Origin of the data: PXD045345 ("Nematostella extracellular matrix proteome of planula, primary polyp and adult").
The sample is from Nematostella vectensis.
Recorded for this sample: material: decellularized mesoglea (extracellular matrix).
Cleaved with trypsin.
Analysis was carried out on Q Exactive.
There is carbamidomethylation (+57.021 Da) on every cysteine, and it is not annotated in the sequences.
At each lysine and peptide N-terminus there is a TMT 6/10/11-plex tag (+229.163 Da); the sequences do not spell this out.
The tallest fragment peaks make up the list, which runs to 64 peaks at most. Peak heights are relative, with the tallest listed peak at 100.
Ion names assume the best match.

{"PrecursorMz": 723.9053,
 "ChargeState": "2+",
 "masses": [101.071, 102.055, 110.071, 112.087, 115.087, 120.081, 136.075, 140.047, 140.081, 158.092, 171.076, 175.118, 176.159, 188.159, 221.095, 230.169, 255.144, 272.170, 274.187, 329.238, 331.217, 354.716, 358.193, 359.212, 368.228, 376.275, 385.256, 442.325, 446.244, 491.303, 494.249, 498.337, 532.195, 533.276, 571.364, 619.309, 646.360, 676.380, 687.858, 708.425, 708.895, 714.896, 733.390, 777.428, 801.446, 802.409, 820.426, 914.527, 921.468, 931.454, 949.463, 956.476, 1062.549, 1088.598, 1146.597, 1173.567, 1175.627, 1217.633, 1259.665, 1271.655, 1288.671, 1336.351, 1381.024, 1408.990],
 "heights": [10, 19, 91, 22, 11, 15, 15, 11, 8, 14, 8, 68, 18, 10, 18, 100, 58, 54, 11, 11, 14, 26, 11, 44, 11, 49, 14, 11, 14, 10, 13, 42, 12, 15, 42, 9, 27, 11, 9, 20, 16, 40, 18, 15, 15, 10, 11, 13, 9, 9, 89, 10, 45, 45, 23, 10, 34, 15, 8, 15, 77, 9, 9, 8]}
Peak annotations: 175.12 y1; 272.17 y2; 385.26 y3; 498.34 y4; 801.45 y7; 914.53 y8; 1088.60 y10; 359.21 b1; 446.24 b2; 533.28 b3; 646.36 b4; 733.39 b5; 820.43 b6; 949.46 b7; 1062.55 b8; 1175.63 b9; 158.09 y1-NH3; 255.14 y2-NH3; 368.23 y3-NH3; 802.41 b6-H2O; 931.45 b7-H2O; 331.22 a1; 921.47 a7; 714.90 precursor-H2O^2; 102.06 immonium E; 112.09 immonium R-NH3; 230.17 intact tag
Leading candidate: ESSISSEILPR
Match confidence: high, 99%
PTMs: only the fixed ones; Monoisotopic mass: 1445.7929 Da; Mass error: +2.2 ppm; Bonds covered: 10 of 10; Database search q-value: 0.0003; From protein: Protein PTHB1 (NEMVEDRAFT_v1g10499, A7STA0); Location: 389-399; Taxon: Nematostella vectensis; Measured neutral mass: 1445.796 Da